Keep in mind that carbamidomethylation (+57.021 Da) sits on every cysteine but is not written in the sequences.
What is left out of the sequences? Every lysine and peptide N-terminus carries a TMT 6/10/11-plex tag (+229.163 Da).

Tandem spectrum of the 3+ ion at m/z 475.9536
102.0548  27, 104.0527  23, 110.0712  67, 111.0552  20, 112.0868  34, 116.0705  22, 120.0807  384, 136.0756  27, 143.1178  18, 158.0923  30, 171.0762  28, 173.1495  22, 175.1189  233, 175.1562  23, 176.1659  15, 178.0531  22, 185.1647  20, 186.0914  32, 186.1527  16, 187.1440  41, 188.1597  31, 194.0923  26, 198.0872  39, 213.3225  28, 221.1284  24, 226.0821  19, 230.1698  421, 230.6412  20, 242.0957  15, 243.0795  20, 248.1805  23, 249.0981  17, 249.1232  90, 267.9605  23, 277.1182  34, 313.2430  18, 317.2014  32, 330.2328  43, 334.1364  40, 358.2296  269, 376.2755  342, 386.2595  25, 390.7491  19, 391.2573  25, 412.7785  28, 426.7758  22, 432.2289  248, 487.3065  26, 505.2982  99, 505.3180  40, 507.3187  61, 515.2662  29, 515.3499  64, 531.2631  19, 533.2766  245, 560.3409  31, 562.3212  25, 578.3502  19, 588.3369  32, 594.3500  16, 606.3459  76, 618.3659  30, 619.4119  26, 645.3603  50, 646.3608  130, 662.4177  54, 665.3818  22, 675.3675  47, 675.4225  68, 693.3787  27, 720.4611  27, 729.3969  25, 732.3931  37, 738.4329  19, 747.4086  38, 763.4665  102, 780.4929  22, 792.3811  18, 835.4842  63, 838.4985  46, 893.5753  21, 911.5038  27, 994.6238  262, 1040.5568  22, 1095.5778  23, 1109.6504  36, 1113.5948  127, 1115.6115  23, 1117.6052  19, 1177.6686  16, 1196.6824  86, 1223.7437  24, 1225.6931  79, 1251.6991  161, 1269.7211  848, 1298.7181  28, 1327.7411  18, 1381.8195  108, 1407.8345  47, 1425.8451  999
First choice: SDTITFKR [99%]
Modifications: only the fixed ones; Theoretical neutral mass: 1424.8393 Da; Mass error: -0.2 ppm; Share of listed intensity explained: 45%; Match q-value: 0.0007; Organism: Homo sapiens
Peak annotations:
175.1189	y1
780.4929	y4
390.7491	y4^2
893.5753	y5
994.6238	y6
1109.6504	y7
317.2014	b1
432.2289	b2
533.2766	b3
646.3608	b4
747.4086	b5
158.0923	y1-17
515.3499	y2-17
662.4177	y3-17
763.4665	y4-17
515.2662	b3-18
729.3969	b5-18
618.3659	a4
1425.8451	precursor
112.0868	imm(R-17)
120.0807	imm(F)
230.1698	intact tag

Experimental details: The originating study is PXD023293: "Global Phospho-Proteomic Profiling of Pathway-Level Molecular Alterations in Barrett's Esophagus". Material from Homo sapiens was analysed. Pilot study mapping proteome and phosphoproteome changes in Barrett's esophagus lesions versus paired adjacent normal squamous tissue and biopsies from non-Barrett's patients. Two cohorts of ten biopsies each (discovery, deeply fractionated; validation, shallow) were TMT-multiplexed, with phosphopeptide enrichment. Experimental condition: material: esophageal biopsy; multiplexed: Barrett's esophagus, paired adjacent normal and non-Barrett's control biopsies. Proteins were digested with trypsin. Tandem mass spectra were obtained on Q Exactive HF-X. Multiply charged fragments may be listed at their singly charged m/z, since the data were charge-deconvoluted.